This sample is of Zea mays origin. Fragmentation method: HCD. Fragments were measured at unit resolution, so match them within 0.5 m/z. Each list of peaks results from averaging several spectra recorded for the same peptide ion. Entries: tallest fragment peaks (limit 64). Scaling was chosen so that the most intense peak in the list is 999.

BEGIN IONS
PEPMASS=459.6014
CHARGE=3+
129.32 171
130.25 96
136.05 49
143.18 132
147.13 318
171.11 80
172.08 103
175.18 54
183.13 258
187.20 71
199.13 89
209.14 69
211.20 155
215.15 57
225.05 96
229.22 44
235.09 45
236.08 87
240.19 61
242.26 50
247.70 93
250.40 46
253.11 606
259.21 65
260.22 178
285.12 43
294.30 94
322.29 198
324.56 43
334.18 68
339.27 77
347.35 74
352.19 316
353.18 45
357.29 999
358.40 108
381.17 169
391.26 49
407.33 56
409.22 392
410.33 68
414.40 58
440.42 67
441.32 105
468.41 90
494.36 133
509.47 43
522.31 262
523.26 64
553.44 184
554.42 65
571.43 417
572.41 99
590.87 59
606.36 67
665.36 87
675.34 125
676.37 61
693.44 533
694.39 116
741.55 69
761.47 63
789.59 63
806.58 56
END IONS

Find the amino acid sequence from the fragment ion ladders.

The precursor at m/z 459.6014 with charge 3+ has a neutral mass of 1375.782 Da.

y ions, from the C-terminus, starting at water plus a proton (19.018):
y1 147.13: +128.11 = K/Q
y2 260.22: +113.09 = L/I
y3 357.29: +97.07 = P
y5 571.43: +214.14 = a gap that may be D + V, or L/I + T (this step gives no order)
y7 741.55: +170.12 = a gap that may be A + V, or G + L/I (this step gives no order)
From the last y ion to the whole peptide (MH+): 635.24 = an unresolved gap

b series, read from the N-terminus, beginning at a proton (1.007):
b2 253.11: +252.10 = a gap that may be D + H (this step gives no order)
b3 352.19: +99.08 = V
b4 409.22: +57.03 = G
b5 522.31: +113.09 = L/I
b7 693.44: +171.13 = a gap that may be G + N (this step gives no order)
b8 806.58: +113.14 = L/I

Across the two ladders, b 522.31 to the complement of y 741.55: 113.94 = N
Across the two ladders, b 693.44 to the complement of y 741.55: 57.19 = G

From these steps alone: {252.10}VGLNGL{214.14}PL(K/Q). I and L are not distinguished.

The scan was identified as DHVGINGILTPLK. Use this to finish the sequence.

Gap 252.10 -> DH (252.086)
Gap 214.14 -> LT (214.132)
Calculated mass 1375.782 Da; observed 1375.782 Da.

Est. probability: 99%
Peaks accounted for: 147.13 -> y_1; 225.05 -> a_2; 235.09 -> b_2-H2O; 242.26 -> y_2-H2O; 253.11 -> b_2; 260.22 -> y_2; 339.27 -> y_3-H2O; 347.35 -> b_7^2; 352.19 -> b_3; 353.18 -> b_3 13C; 357.29 -> y_3; 358.40 -> y_3 13C; 391.26 -> b_4-H2O; 409.22 -> b_4; 410.33 -> b_4 13C; 441.32 -> y_4-NH3; 522.31 -> b_5; 523.26 -> b_5 13C; 553.44 -> y_5-H2O; 571.43 -> y_5; 572.41 -> y_5 13C; 675.34 -> b_7-H2O; 693.44 -> b_7; 694.39 -> b_7 13C; 741.55 -> y_7; 806.58 -> b_8